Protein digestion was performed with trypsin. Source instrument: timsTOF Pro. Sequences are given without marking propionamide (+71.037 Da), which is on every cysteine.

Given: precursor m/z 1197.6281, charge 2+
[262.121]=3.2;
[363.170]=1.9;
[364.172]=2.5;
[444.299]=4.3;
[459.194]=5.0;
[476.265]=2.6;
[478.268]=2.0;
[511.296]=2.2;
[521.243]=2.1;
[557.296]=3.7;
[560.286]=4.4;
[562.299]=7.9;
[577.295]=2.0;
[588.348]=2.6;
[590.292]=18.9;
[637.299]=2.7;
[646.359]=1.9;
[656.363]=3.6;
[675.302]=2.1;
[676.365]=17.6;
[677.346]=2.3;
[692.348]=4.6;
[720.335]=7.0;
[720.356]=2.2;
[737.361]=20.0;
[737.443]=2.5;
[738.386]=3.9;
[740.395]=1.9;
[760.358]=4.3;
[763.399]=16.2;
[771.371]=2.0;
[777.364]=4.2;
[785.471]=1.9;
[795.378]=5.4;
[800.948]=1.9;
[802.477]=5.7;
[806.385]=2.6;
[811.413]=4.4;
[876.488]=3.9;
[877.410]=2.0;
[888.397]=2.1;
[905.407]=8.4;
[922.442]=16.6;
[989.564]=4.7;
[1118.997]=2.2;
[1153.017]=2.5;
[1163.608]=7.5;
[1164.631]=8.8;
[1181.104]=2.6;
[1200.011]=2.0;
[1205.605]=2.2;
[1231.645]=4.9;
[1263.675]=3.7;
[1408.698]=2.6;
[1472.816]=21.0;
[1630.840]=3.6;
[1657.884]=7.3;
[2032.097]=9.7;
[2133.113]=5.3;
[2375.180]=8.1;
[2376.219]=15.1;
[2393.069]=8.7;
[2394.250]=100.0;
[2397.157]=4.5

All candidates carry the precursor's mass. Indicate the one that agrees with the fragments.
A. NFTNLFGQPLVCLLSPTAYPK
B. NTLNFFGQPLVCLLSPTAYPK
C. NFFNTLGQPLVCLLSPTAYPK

Option A. A count of matched b and y ions gives 17 for A, 13 for B and 14 for C.

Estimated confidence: 99%
Ion assignments: y4 478.27 | y6 676.37 | y7 763.40 | y8 876.49 | y9 989.56 | y10 1163.61 | y13 1472.82 | y14++ 800.95 | y15 1657.88 | y18 2032.10 | y19 2133.11 | b2 262.12 | b3 363.17 | b5 590.29 | b6 737.36 | b8 922.44 | b11 1231.65 | b4-H2O 459.19 | b6-NH3 720.34 | b7-NH3 777.36 | b8-NH3 905.41 | a5 562.30 | p 2394.25
Likely also present: SDAVALVDAFDFQDVTLGSVLGR, 2+, precursor 1198.13. Ions: b6 557.30 | y6 588.35 | b7 656.36 | y8 802.48